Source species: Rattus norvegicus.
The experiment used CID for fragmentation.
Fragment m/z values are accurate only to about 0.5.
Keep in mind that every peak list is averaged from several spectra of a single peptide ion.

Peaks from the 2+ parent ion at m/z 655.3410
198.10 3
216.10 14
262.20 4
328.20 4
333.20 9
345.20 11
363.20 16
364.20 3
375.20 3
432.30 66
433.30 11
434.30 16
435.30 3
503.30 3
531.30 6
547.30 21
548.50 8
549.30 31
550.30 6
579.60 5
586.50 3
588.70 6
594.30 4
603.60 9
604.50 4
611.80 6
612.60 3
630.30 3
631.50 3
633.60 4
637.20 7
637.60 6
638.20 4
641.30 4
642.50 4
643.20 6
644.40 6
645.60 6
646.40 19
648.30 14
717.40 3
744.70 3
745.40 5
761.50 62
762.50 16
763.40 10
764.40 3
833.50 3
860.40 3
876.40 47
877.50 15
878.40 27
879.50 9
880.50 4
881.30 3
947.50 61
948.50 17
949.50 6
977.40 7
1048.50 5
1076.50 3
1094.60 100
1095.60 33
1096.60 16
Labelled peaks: 198.10 (b2-H2O) | 216.10 (b2) | 262.20 (y2) | 333.20 (y3) | 345.20 (b3-H2O) | 363.20 (b3) | 364.20 (b3 iso1) | 432.30 (y4) | 433.30 (y4 iso1) | 434.30 (b4) | 435.30 (b4 iso1) | 531.30 (b5-H2O) | 547.30 (y5) | 549.30 (b5) | 550.30 (b5 iso1) | 611.80 (y11 2+) | 630.30 (y6-H2O) | 646.40 (parent-H2O 2+) | 648.30 (y6) | 745.40 (b7-H2O) | 761.50 (y7) | 762.50 (y7 iso1) | 860.40 (b8-H2O) | 876.40 (y8) | 877.50 (y8 iso1) | 878.40 (b8) | 879.50 (b8 iso1) | 947.50 (y9) | 948.50 (y9 iso1) | 977.40 (b9) | 1048.50 (b10) | 1076.50 (y10-H2O) | 1094.60 (y10) | 1095.60 (y10 iso1)
Top candidate: SKFADLTDVASR (prob. 0.99)
Theoretical neutral mass: 1308.6674 Da; Share of listed intensity explained: 81%; Organism: Rattus norvegicus; Order not shown by the fragments: S11-R12